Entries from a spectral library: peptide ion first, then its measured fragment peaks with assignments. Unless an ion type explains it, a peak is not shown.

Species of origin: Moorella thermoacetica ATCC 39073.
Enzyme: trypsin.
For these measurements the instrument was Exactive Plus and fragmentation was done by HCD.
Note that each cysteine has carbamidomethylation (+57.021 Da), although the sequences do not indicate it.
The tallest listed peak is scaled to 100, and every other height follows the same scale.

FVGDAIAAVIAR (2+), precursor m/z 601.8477
- (86.097 100) = immonium L/I
- (120.081 71) = immonium F
- (143.118 7) = int. AV-CO
- (157.133 7) = int. AI-CO
- (158.093 5) = y1-NH3
- (171.113 6) = int. AV
- (175.119 29) = y1
- (185.128 6) = int. AI
- (185.165 8) = int. VI-CO
- (187.071 3) = int. DA
- (213.160 6) = int. VI
- (219.149 56) = a2
- (242.149 6) = int. AAV
- (244.092 4) = int. GDA
- (247.144 13) = b2
- (300.154 4) = int. DAI
- (458.309 3) = y4
- (529.346 9) = y5
- (713.464 13) = y7
- (784.504 13) = y8
- (899.533 4) = y9
- (956.551 55) = y10
Assignment confidence: 99%

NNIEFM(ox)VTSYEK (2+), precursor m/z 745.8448
- (120.081 4) = immonium F
- (129.102 11) = y1-H2O
- (130.087 5) = y1-NH3
- (136.076 6) = immonium Y
- (147.113 10) = y1
- (200.139 7) = int. NI-CO
- (201.098 9) = a2
- (211.083 4) = b2-H2O
- (212.067 32) = b2-NH3
- (215.139 3) = int. IE-CO
- (228.135 4) = int. NI
- (229.093 100) = b2
- (243.134 4) = int. IE
- (247.111 2) = int. M(ox)V
- (258.145 6) = y2-H2O
- (276.156 7) = y2
- (293.115 2) = int. YE
- (295.111 4) = int. FM(ox)
- (314.182 4) = a3
- (324.167 3) = b3-H2O
- (325.150 16) = b3-NH3
- (342.177 29) = b3
- (406.143 6) = int. EFM(ox)-H2O
- (424.153 3) = int. EFM(ox)
- (439.219 9) = y3
- (454.192 5) = b4-NH3
- (471.220 4) = b4
- (481.196 2) = int. TSYE
- (510.739 3) = y8++
- (526.251 19) = y4
- (627.298 24) = y5
- (726.367 15) = y6
- (809.403 8) = y7-CH4SO
- (873.400 12) = y7
- (956.473 20) = y8-CH4SO
- (1020.471 22) = y8
- (1085.514 29) = y9-CH4SO
- (1131.503 6) = y9-H2O
- (1149.513 27) = y9
- (1198.597 10) = y10-CH4SO
- (1262.597 8) = y10
Assignment confidence: 99%

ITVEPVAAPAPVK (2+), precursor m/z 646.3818
- (102.055 13) = immonium E
- (129.102 66) = y1-H2O
- (130.086 22) = y1-NH3
- (147.112 38) = y1
- (187.143 34) = a2
- (197.127 64) = b2-H2O
- (215.138 42) = b2
- (268.163 12) = int. PVA
- (296.195 55) = b3-H2O
- (330.164 13) = int. TVE
- (339.201 12) = int. PVAA
- (343.232 30) = y3
- (425.262 27) = y9++
- (443.248 10) = b4
- (507.290 11) = int. PVAAPA
- (511.321 59) = y5
- (582.358 20) = y6
- (653.395 34) = y7
- (752.462 9) = y8
- (849.514 100) = y9
- (978.553 24) = y10
- (1077.625 14) = y11
Assignment confidence: 99%

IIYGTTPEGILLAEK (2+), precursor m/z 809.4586
- (129.102 17) = y1-H2O
- (130.086 6) = y1-NH3
- (136.076 50) = immonium Y
- (147.113 11) = y1
- (171.113 4) = int. GI
- (193.097 4) = int. YG-CO
- (199.180 100) = a2
- (221.092 12) = int. YG
- (227.103 4) = int. PE
- (227.175 57) = b2
- (249.159 6) = int. IY-CO
- (258.144 5) = y2-H2O
- (276.158 4) = y2
- (277.155 5) = int. IY
- (284.124 5) = int. PEG
- (304.129 12) = int. YGT-H2O
- (322.139 9) = int. YGT
- (334.175 5) = int. IYG
- (347.192 13) = y3
- (397.208 9) = int. PEGI
- (460.276 15) = y4
- (485.284 17) = y9++
- (510.292 8) = int. PEGIL
- (530.297 4) = b5-H2O
- (535.808 5) = y10++
- (573.360 17) = y5
- (623.377 10) = int. PEGILL
- (631.349 4) = b6-H2O
- (687.366 6) = y13-H2O++
- (743.466 14) = y7
- (872.509 5) = y8
- (969.560 96) = y9
- (1070.610 20) = y10
- (1171.659 11) = y11
- (1210.672 4) = y12-H2O
- (1228.677 29) = y12
- (1373.732 5) = y13-H2O
- (1391.741 33) = y13
Assignment confidence: 99%